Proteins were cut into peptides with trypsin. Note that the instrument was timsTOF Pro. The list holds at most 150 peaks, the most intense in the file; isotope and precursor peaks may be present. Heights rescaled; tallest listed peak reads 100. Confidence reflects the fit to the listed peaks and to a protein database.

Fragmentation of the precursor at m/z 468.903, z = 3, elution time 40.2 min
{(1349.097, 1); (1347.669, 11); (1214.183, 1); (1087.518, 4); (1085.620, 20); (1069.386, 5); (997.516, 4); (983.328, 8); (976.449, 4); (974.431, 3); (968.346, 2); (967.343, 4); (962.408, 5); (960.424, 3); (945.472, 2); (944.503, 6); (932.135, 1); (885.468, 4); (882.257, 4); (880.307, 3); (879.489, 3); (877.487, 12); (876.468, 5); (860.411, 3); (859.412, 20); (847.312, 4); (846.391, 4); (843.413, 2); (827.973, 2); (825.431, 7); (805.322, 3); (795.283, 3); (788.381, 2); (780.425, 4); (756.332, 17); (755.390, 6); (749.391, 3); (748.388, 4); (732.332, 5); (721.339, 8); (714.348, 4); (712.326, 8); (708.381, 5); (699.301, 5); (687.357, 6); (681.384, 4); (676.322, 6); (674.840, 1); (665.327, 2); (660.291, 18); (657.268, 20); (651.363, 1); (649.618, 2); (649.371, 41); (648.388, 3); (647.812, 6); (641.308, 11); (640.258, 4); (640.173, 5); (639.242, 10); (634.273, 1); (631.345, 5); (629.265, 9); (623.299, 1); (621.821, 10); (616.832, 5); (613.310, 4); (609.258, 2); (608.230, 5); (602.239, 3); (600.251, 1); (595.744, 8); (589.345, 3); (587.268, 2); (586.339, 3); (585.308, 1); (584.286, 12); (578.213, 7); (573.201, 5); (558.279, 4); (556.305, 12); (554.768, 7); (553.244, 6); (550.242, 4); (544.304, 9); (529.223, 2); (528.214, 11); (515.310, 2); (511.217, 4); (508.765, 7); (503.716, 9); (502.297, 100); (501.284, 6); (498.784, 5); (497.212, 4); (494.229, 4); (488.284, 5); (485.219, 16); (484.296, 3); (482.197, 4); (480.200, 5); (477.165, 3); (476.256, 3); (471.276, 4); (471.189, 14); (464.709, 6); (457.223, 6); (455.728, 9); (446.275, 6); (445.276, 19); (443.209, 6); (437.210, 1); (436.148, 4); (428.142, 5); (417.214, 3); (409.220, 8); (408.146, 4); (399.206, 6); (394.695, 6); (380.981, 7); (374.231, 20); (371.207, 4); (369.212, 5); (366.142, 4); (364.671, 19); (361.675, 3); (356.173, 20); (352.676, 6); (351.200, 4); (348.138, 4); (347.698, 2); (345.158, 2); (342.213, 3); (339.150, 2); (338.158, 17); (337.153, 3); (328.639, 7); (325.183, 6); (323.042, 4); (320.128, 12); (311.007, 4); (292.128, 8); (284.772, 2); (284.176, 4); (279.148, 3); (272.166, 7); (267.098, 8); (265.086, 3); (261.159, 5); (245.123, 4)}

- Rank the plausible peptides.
  #1 GDFAHEVFGALNK [0.99]

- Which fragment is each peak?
  261.159 y2
292.128 a3
320.128 b3
325.183 y6++
356.173 FAH internal
445.276 y4
446.275 y4 iso1
485.219 FAHE internal
502.297 y5
528.214 b5
616.832 y11++
639.242 b6-H2O
649.371 y6
657.268 b6
665.327 y12-H2O++
756.332 b7
877.487 y8
960.424 b9
997.516 y9-NH3
1347.669 y12

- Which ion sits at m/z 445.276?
  The ion observed at m/z 445.276 is y4. It represents the last 4 residues (ALNK), charge 1+.

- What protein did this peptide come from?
  2-dehydro-3-deoxyphosphogluconate aldolase / (4S)-4-hydroxy-2-oxoglutarate aldolase (SAMN05444388_10715, A0A1M6YIA2), residues 51 to 63; it is shared, with other genes numbering 1.

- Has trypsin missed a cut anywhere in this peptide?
  There are none.

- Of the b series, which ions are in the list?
  b3, b5, b6, b7 and b9.